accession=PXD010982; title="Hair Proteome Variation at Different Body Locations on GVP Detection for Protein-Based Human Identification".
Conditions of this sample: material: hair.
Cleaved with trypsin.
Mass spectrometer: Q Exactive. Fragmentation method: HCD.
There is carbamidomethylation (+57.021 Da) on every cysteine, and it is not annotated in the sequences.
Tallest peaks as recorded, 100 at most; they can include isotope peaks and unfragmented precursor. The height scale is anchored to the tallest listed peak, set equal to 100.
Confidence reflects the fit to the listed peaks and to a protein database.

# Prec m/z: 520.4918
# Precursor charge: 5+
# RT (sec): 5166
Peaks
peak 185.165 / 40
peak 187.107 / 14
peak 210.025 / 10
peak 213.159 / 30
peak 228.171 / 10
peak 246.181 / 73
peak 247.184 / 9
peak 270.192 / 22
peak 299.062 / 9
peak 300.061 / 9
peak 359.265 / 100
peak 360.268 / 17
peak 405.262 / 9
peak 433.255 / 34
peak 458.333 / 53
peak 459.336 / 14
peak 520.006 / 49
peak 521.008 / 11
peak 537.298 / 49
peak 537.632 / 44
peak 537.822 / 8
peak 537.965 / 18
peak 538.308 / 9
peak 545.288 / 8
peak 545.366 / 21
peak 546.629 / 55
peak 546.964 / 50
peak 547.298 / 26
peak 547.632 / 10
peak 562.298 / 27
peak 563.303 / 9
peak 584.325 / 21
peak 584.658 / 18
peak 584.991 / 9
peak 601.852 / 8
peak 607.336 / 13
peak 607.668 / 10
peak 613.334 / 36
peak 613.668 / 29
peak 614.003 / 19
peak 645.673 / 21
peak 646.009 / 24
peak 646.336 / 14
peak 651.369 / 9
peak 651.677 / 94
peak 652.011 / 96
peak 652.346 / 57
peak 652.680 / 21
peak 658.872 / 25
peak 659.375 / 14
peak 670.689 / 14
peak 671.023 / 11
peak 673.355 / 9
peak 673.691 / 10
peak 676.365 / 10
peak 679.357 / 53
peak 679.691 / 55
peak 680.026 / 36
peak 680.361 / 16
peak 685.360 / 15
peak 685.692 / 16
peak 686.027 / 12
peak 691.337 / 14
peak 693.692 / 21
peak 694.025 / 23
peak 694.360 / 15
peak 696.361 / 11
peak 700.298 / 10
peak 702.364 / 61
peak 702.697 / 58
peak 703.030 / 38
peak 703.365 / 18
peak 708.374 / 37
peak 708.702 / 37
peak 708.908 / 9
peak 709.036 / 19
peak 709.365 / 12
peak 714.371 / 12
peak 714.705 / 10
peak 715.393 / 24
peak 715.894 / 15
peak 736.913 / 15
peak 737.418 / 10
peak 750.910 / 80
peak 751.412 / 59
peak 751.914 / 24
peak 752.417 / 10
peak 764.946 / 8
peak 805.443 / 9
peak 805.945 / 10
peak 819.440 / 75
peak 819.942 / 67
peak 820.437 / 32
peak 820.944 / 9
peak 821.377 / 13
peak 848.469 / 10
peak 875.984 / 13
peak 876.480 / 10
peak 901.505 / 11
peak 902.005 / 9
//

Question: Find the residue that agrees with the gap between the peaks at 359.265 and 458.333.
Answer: It works out to 99.068, which fits valine (V) (residue mass 99.068).

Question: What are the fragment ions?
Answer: y2 +VK 246.181; y3 +I 359.265; y4 +V 458.333; y5 +S 545.366; y8 +SDT 848.469; b2 +RL 270.192; b3 +Y 433.255; b4 +E 562.298; b5 +E 691.337; b8^2 +EIR 545.288; b10^2 +VL 651.369; b11^2 +Q 715.393; b12^2 +A 750.910; b13^2 +H 819.440; b13^3 546.629; b14^2 +I 875.984; b14^3 584.325; b15^3 +S 613.334; b16^3 +D 651.677; b17^3 +T 685.360; b18^3 +S 714.371; y2-H2O 228.171; a3 405.262; internal VL-CO 185.165; internal SV 187.107; internal VL 213.159; y2 M+1 247.184; y3 M+1 360.268; y4 M+1 459.336; b13^3 M+1 546.964; b13^3 M+2 547.298; b13^3 M+3 547.632; b4 M+1 563.303; b14^3 M+1 584.658; b14^3 M+2 584.991; b15^3 M+1 613.668; b15^3 M+2 614.003; b16^3 M+1 652.011; b16^3 M+2 652.346; b16^3 M+3 652.680; b17^3 M+1 685.692; b17^3 M+2 686.027; b18^3 M+1 714.705; b11^2 M+1 715.894; b12^2 M+1 751.412; b12^2 M+2 751.914; b12^2 M+3 752.417; b13^2 M+1 819.942; b13^2 M+2 820.437; b13^2 M+3 820.944; b14^2 M+1 876.480

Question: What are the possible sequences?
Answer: RLYEEEIRVLQAHISDTSVIVK
Confidence: firm

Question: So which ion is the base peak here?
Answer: The ion at m/z 359.265 is y3, corresponding to the last 3 residues (IVK), charge 1+.

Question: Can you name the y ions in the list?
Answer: y2, y3, y4, y5 and y8.

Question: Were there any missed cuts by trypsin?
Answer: The sequence shows 2: after R1 and R8.

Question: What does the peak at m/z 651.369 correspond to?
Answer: The annotation at m/z 651.369 is b10^2, which stands for the first 10 residues (RLYEEEIRVL), charge 2+.